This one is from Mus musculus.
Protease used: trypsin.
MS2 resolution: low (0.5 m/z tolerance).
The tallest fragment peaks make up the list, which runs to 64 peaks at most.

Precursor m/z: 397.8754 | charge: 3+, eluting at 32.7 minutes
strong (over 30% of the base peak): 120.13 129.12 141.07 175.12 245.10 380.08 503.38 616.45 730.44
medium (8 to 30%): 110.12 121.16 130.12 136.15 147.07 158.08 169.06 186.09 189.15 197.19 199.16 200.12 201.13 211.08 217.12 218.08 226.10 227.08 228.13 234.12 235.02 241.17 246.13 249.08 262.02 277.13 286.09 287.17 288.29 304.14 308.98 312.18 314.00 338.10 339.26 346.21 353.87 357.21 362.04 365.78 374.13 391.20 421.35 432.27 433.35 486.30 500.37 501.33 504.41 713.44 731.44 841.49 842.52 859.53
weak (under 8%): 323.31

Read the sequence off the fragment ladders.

The 3+ precursor ion, m/z 397.8754, has neutral mass 1190.604 Da.

Reading the y ions from the C-terminus, with water plus a proton (19.018) as the start:
y1 175.12: +156.10 = R
y2 304.14: +129.02 = E
y3 432.27: +128.13 = K/Q
y4 503.38: +71.11 = A
y5 616.45: +113.07 = L/I
y6 730.44: +113.99 = N
y7 859.53: +129.09 = E
From the final y ion to the whole peptide (MH+): 332.08 = an unassigned stretch

Combined: (332.08 Da)ENLA(K/Q)ER. These steps give only the mass of each gap. Each L may be isoleucine.

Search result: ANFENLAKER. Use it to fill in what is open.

- ANF: calculated 332.148, observed 332.08
The whole peptide comes to 1190.604 Da, against 1190.604 measured.

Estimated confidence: confident, 99%
Explained peaks: 120.13 = Imm-F, 503.38 = y4, 730.44 = y6, 175.12 = y1, 616.45 = y5, 859.53 = y7, 432.27 = y3, 365.78 = y6 2+, 504.41 = y4 13C, 169.06 = b2-NH3, 731.44 = y6 13C, 158.08 = a2 or y1-NH3, 304.14 = y2, 186.09 = b2, 308.98 = y5 2+, 287.17 = y2-NH3 or y7 3+, 486.30 = y4-NH3, 433.35 = y3 13C